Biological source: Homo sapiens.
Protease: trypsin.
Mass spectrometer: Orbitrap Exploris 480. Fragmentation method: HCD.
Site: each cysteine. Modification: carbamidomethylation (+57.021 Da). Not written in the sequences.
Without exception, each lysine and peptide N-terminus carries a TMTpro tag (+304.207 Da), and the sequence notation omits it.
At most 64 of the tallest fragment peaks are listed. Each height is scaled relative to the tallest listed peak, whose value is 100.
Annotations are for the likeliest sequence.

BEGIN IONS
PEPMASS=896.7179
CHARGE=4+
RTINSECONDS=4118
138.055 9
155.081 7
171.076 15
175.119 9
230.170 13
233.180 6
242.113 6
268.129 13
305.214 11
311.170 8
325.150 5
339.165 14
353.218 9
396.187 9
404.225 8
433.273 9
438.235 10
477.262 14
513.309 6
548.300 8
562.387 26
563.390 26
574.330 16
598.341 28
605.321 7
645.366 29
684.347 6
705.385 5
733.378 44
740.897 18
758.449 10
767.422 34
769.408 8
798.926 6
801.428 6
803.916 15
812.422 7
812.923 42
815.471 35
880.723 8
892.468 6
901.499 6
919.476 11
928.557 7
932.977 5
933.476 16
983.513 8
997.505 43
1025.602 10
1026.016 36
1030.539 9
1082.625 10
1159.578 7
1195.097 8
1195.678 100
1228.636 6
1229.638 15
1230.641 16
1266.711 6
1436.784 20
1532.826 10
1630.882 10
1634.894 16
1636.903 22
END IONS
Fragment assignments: int(GP) (155.081); int(P[+15.9949]G) (171.076); y1 (175.119); int(QP[+15.9949]) (242.113); int(P[+15.9949]GP) (268.129); cleaved tag (305.214); int(AP[+15.9949]GP) (339.165); y4 (404.225); int(P[+15.9949]GPLG) (438.235); b2 (477.262); y11^2 (513.309); b3 (548.300); y6 (574.330); y13^2 (598.341); b4 (605.321); y7 (645.366); a5 (705.385); b5 (733.378); y8 (758.449); y9 (815.471); precursor-17^4 (892.468); y10 (928.557); y11 (1025.602); y12 (1082.625); b19^2 (1159.578); b20^2 (1195.097); y13 (1195.678); y14 (1266.711); y16 (1436.784)
Best candidate: GDAGQP[+15.9949]GEKGSP[+15.9949]GAQGP[+15.9949]P[+15.9949]GAP[+15.9949]GPLGIAGITGAR
Confidence: 0.55
Competing matches: something unlisted (confidence 0.45)